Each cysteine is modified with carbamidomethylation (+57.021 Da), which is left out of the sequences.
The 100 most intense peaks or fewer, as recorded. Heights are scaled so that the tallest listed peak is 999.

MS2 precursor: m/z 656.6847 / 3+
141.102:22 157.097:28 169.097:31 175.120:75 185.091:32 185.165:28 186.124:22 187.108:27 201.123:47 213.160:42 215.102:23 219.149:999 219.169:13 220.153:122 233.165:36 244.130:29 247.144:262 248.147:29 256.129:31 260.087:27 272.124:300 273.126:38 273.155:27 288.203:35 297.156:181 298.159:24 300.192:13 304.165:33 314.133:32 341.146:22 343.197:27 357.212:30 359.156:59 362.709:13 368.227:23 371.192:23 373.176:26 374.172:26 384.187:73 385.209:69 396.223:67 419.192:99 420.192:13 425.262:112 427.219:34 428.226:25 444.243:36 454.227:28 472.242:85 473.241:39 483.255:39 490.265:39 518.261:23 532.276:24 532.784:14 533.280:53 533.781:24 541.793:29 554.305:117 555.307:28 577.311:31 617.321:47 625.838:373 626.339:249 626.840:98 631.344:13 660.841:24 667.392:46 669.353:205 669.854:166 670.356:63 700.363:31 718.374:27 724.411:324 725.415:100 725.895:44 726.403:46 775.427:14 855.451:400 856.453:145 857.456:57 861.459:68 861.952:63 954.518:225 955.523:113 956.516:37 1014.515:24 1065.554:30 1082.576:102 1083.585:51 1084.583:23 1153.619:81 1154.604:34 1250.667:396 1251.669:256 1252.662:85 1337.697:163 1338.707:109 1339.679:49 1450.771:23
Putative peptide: FVGDVLSPAQVMGIEHLR
ID confidence: 0.99
Mods: none; Chemical formula: C88H142N24O25S; Intensity explained: 88%; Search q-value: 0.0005; Taxon: Psylliodes chrysocephalus; Measured neutral mass: 1967.032 Da; Peptide ends: one end was not made by the enzyme; Stretches of unproven order: F1-V2
Matched peaks: 175.120 (y1); 288.203 (y2); 425.262 (y3); 554.305 (y4); 667.392 (y5); 724.411 (y6); 362.709 (y6(2+)); 855.451 (y7); 954.518 (y8); 1082.576 (y9); 541.793 (y9(2+)); 1153.619 (y10); 577.311 (y10(2+)); 1250.667 (y11); 625.838 (y11(2+)); 1337.697 (y12); 669.353 (y12(2+)); 1450.771 (y13); 725.895 (y13(2+)); 775.427 (y14(2+)); 861.459 (y16(2+)); 247.144 (b2); 304.165 (b3); 419.192 (b4); 518.261 (b5); 631.344 (b6); 718.374 (b7); 1065.554 (y9-17); 533.280 (y9-17(2+)); 617.321 (y11-17(2+)); 660.841 (y12-17(2+)); 700.363 (b7-18); 219.149 (a2); 490.265 (a5); 141.102 (int(PA-28)); 157.097 (int(VG)); 169.097 (int(PA)); 185.091 (int(SP)); 185.165 (int(VL-28)); 187.108 (int(DV-28)); 201.123 (int(LS)); 213.160 (int(VL)); 215.102 (int(DV)); 256.129 (int(SPA)); 272.124 (int(VGD)); 297.156 (int(PAQ)); 300.192 (int(VLS)); 371.192 (int(VGDV)); 384.187 (int(SPAQ)); 385.209 (int(GDVL)); 396.223 (int(PAQV)); 220.153 (a2 iso1); 248.147 (b2 iso1); 273.126 (int(VGD) iso1); 298.159 (int(PAQ) iso1); 420.192 (b4 iso1); 533.781 (y9-17(2+) iso1); 555.307 (y4 iso1); 626.339 (y11(2+) iso1); 626.840 (y11(2+) iso2); 669.854 (y12(2+) iso1); 670.356 (y12(2+) iso2); 725.415 (y6 iso1); 856.453 (y7 iso1); 857.456 (y7 iso2); 955.523 (y8 iso1); 1083.585 (y9 iso1); 1084.583 (y9 iso2); 1251.669 (y11 iso1); 1252.662 (y11 iso2); 1338.707 (y12 iso1)

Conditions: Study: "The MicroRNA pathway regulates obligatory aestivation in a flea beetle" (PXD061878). The material is from Psylliodes chrysocephalus. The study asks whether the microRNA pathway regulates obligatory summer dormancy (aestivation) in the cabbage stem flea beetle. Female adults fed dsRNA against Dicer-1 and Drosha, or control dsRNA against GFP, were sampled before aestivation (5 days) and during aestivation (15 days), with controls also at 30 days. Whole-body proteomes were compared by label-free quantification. The sample: material: whole body, adult females (pool of 4). Enzyme used for proteolysis: trypsin. Fragmentation by HCD; spectra measured on Q Exactive.